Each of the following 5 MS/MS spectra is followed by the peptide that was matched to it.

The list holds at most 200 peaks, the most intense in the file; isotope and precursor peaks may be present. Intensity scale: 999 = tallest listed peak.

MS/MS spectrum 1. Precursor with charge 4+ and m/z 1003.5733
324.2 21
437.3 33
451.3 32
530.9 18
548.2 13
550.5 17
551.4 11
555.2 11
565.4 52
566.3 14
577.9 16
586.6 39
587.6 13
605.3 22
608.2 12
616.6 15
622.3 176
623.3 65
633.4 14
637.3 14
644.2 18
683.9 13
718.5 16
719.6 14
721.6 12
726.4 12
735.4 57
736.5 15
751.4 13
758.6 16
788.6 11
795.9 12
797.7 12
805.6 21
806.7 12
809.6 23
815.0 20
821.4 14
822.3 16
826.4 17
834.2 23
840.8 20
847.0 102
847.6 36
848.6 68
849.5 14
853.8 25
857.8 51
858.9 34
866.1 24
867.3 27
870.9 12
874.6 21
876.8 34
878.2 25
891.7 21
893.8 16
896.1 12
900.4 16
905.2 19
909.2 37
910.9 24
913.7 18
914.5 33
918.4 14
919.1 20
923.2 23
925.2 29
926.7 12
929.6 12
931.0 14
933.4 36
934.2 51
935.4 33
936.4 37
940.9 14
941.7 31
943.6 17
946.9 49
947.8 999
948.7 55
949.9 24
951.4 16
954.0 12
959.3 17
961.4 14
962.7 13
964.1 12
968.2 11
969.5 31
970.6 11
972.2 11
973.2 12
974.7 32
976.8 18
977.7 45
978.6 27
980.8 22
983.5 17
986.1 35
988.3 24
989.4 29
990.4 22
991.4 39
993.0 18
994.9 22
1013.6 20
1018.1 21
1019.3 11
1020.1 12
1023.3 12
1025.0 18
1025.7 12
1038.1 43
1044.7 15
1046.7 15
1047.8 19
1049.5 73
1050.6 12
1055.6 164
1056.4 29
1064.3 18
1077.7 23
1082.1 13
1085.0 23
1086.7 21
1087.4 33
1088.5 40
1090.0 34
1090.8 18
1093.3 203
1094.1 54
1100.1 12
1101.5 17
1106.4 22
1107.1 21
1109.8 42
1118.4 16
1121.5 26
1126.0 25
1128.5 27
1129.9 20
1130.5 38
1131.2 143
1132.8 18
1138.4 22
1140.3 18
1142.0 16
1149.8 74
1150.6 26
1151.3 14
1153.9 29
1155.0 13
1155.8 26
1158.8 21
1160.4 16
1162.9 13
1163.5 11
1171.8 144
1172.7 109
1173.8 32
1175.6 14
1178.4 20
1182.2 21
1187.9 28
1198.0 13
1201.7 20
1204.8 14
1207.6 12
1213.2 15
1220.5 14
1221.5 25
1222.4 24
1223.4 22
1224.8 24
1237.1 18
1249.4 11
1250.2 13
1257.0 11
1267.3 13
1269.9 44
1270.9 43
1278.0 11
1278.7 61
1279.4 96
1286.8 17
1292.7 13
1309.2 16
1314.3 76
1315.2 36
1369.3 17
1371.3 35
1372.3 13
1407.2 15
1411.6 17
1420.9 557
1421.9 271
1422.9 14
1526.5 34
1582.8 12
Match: [TMTpro]-LLESK[TMTpro]EELDSLMTDETIANVPILILGNK[TMTpro], firm, 99%
Labelled peaks:
y1+	451.3
y2+	565.4
y2+ M+1	566.3
y3-NH3+	605.3
y3+	622.3
y3+ M+1	623.3
y4+	735.4
y4+ M+1	736.5
b14++	1107.1
y8+	1171.8
y8+ M+1	1172.7
b19++	1371.3
b20++	1420.9

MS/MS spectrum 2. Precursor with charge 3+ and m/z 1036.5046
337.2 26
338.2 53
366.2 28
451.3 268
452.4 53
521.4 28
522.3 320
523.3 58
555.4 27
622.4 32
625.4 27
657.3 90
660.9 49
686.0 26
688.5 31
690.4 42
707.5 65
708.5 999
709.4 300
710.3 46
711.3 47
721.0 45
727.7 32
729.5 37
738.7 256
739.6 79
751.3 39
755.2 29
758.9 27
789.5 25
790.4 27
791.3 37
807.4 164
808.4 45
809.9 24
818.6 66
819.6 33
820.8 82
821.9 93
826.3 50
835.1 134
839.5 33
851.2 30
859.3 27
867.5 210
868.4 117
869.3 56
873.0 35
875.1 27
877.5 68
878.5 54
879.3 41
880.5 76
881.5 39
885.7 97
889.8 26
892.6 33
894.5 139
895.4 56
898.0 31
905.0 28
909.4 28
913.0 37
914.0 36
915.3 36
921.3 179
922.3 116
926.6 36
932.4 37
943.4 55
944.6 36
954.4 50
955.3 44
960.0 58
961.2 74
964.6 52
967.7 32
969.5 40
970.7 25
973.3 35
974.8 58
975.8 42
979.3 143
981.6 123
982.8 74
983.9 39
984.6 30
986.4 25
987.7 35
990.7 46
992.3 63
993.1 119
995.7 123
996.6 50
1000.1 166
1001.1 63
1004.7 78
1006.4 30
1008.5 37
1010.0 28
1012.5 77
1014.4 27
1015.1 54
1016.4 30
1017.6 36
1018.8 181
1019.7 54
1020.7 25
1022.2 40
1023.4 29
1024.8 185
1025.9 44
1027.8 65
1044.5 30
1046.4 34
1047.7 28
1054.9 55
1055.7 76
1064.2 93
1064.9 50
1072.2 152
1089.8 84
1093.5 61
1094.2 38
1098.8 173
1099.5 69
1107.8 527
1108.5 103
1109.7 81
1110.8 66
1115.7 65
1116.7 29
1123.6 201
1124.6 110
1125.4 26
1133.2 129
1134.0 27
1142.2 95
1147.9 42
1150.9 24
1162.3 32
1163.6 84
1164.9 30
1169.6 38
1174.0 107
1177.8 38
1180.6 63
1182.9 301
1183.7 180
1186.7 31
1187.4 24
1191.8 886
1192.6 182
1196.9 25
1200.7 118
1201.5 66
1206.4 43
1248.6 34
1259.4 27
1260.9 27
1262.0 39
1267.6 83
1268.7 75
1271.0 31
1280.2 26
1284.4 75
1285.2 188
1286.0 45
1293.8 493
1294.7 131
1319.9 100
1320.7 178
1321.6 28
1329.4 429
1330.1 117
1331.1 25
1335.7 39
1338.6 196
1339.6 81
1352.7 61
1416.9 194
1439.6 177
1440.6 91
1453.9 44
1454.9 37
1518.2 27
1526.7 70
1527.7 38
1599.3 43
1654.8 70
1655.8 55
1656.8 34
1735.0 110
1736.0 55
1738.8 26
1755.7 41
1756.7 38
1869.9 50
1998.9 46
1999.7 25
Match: [TMTpro]-STEEEDQGSATSQTNEQSSVWAK[TMTpro], firm, 99%
Labelled peaks:
y1+	451.3
y1+ M+1	452.4
y2+	522.3
y2+ M+1	523.3
b3+	622.4
y3+	708.5
y3+ M+1	709.4
b4+	751.3
y4+	807.4
y4+ M+1	808.4
y12++	835.1
b5+	880.5
b5+ M+1	881.5
y13++	885.7
y5+	894.5
y5+ M+1	895.4
y14++	921.3
y6+	981.6
y6+ M+1	982.8
y16++	993.1
b16++	1000.1
b17++	1064.2
b18++	1107.8
b7+	1123.6
b7+ M+1	1124.6
b19-H2O++	1142.2
b8-NH3+	1163.6
b8+	1180.6
b20-H2O++	1191.8
b20++	1200.7
b9+	1267.6
b9+ M+1	1268.7
b21++	1293.8
b22++	1329.4
b10+	1338.6
b10+ M+1	1339.6
y9+	1352.7
b11+	1439.6
b11+ M+1	1440.6
y10+	1453.9
y10+ M+1	1454.9
b12+	1526.7
b12+ M+1	1527.7
b13+	1654.8
b13+ M+1	1655.8
b14+	1755.7
b14+ M+1	1756.7
b15+	1869.9
b16+	1998.9
b16+ M+1	1999.7

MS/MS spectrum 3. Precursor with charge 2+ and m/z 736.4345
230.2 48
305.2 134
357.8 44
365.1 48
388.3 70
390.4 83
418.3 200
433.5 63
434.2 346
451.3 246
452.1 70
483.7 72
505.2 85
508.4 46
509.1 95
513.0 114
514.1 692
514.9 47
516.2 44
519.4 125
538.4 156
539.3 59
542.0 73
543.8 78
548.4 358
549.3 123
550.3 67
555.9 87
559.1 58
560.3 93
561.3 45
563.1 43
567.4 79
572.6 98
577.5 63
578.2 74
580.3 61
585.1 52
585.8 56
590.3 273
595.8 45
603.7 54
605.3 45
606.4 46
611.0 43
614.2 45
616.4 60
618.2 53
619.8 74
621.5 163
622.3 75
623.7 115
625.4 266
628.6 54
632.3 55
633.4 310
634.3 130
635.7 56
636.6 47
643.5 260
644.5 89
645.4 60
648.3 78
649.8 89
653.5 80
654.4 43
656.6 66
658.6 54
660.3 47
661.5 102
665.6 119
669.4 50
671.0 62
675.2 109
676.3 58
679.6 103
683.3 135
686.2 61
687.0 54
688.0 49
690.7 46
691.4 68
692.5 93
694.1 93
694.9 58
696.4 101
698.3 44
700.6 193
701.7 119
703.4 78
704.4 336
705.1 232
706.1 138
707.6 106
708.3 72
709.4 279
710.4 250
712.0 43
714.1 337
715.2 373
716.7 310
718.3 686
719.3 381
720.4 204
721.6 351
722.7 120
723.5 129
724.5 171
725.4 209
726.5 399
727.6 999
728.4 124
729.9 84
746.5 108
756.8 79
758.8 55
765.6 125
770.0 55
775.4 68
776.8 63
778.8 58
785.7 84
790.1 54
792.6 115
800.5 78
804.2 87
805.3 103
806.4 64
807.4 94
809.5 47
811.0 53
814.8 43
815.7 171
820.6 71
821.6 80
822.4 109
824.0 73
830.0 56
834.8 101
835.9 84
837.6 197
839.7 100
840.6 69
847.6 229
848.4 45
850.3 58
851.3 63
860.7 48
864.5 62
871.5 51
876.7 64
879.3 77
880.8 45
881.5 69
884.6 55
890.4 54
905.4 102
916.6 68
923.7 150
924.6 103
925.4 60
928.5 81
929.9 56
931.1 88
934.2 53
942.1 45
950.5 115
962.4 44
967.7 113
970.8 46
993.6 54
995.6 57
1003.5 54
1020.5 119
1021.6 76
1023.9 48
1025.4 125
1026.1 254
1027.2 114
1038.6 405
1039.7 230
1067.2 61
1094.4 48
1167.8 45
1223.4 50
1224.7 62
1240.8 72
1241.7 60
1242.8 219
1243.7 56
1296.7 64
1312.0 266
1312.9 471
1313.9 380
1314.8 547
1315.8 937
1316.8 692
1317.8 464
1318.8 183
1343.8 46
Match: [TMTpro]-EAQLTSSK[TMTpro], firm, 99%
Labelled peaks:
b1+	434.2
y1+	451.3
y1+ M+1	452.1
b2+	505.2
y2+	538.4
y2+ M+1	539.3
a3+	605.3
b3-NH3+	616.4
y3+	625.4
b3+	633.4
b3+ M+1	634.3
y4-NH3+	709.4
y4+	726.5
prec-H2O++	727.6
b4+	746.5
b5+	847.6
b5+ M+1	848.4
y6+	967.7
y7+	1038.6
y7+ M+1	1039.7

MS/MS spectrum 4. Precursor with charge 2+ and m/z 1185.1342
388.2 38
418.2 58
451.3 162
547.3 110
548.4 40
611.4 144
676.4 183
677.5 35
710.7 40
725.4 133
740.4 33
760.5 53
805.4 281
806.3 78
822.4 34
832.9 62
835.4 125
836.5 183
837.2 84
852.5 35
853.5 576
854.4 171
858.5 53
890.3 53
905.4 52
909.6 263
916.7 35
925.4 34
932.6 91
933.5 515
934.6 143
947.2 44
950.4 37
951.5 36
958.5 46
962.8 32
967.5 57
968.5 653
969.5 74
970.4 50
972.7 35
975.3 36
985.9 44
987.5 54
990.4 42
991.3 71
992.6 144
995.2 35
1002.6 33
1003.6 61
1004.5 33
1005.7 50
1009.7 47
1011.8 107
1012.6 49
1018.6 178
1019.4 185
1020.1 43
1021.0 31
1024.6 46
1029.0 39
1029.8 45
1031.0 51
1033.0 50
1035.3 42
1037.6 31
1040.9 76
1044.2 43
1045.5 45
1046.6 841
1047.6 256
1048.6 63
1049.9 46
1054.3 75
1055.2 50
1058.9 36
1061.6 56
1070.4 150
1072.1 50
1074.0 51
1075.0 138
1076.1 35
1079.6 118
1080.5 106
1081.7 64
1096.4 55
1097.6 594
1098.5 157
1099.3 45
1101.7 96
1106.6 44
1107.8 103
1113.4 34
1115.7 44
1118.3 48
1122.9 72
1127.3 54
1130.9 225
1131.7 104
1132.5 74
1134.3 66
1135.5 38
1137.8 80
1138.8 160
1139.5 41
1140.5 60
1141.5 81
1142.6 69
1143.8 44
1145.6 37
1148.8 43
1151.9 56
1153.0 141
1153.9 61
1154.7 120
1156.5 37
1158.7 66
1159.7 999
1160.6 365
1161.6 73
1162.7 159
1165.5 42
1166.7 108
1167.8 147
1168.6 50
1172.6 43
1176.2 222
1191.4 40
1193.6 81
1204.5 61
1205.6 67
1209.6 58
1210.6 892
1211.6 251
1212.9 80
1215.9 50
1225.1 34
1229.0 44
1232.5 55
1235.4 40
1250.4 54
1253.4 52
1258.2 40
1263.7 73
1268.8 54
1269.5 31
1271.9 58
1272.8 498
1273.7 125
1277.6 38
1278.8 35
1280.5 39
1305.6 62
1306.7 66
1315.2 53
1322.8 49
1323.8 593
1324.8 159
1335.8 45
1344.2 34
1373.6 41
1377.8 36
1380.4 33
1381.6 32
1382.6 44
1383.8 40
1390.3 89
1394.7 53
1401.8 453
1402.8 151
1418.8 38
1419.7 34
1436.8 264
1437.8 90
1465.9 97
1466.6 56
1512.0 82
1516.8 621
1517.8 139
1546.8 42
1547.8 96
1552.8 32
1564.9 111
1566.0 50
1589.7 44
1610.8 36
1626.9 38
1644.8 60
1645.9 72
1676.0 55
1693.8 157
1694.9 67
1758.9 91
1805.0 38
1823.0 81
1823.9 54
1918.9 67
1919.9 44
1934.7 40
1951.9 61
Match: [TMTpro]-LEEEQIILEDQNC[Carbamidomethyl]K[TMTpro], firm, 99%
Labelled peaks:
b1+	418.2
y1+	451.3
b2+	547.3
b2+ M+1	548.4
y2+	611.4
b3+	676.4
b3+ M+1	677.5
y3+	725.4
b4+	805.4
b4+ M+1	806.3
y4-NH3+	836.5
y4+	853.5
y4+ M+1	854.4
b5+	933.5
b5+ M+1	934.6
y5+	968.5
y5+ M+1	969.5
a6+	1018.6
b6+	1046.6
b6+ M+1	1047.6
y6-H2O+	1079.6
y6+	1097.6
y6+ M+1	1098.5
b7+	1159.7
b7+ M+1	1160.6
prec-H2O++	1176.2
y7-NH3+	1193.6
y7+	1210.6
y7+ M+1	1211.6
b8+	1272.8
b8+ M+1	1273.7
y8-NH3+	1306.7
y8+	1323.8
y8+ M+1	1324.8
b9+	1401.8
b9+ M+1	1402.8
y9-H2O+	1418.8
y9-H2O+ M+1	1419.7
y9+	1436.8
y9+ M+1	1437.8
b10+	1516.8
b10+ M+1	1517.8
y10-H2O+	1546.8
y10-NH3+	1547.8
y10+	1564.9
y10+ M+1	1566.0
b11-H2O+	1626.9
b11+	1644.8
b11+ M+1	1645.9
y11+	1693.8
y11+ M+1	1694.9
b12+	1758.9
y12-H2O+	1805.0
y12+	1823.0
y12+ M+1	1823.9
b13+	1918.9
b13+ M+1	1919.9

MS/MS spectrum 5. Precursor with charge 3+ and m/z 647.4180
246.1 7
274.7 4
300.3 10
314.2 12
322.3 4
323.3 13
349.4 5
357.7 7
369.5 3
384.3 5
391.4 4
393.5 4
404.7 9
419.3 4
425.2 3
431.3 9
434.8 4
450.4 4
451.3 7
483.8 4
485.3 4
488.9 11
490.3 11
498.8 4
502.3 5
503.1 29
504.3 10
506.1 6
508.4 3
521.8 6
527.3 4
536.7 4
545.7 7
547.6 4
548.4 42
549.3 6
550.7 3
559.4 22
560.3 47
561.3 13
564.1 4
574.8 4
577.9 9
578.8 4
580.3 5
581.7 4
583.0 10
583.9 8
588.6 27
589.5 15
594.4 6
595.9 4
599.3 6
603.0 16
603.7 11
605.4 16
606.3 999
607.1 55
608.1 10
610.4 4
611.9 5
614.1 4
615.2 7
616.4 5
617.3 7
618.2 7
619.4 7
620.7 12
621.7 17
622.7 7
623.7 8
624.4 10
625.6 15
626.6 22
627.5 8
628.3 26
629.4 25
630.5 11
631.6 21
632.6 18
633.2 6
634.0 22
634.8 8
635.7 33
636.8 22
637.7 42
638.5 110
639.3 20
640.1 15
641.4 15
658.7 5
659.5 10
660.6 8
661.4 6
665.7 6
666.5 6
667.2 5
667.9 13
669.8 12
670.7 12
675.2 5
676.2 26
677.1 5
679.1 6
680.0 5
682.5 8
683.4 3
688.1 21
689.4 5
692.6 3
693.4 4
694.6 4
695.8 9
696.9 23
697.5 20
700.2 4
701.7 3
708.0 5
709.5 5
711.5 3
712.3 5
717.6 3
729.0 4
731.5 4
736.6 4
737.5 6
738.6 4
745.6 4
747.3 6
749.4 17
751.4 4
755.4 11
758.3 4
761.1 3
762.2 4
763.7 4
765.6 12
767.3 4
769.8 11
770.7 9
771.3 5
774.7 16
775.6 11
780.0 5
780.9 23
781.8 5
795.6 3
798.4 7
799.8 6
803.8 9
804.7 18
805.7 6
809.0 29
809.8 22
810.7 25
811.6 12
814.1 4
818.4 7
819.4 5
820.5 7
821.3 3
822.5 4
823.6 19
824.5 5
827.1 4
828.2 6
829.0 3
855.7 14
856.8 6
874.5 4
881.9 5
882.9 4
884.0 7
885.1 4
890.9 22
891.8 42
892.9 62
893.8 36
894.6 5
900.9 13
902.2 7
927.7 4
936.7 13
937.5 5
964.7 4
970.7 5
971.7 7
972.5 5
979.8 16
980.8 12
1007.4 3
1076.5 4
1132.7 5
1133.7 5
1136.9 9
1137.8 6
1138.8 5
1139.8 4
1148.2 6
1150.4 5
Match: [TMTpro]-K[TMTpro]APVISSTPK[TMTpro], good, 90%
Labelled peaks:
b4++	503.1
y2+	548.4
y2+ M+1	549.3
b5++	559.4
b8-H2O++	688.1
b8++	696.9

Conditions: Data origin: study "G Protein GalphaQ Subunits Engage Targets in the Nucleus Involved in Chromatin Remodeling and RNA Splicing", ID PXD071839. The biological source of the sample is Homo sapiens. Experimental condition: strain: HEK293A; material: cells; extract: streptavidin pulldown of biotinylated proteins; multiplexed conditions: Galphaq(Q209L)-TurboID, Galphaq(wild type)-TurboID, TurboID-CaaX control. The digesting enzyme was trypsin. The peptide ions were fragmented by CID; the mass spectrometer was Orbitrap Fusion. Fragment tolerance: 0.5 m/z.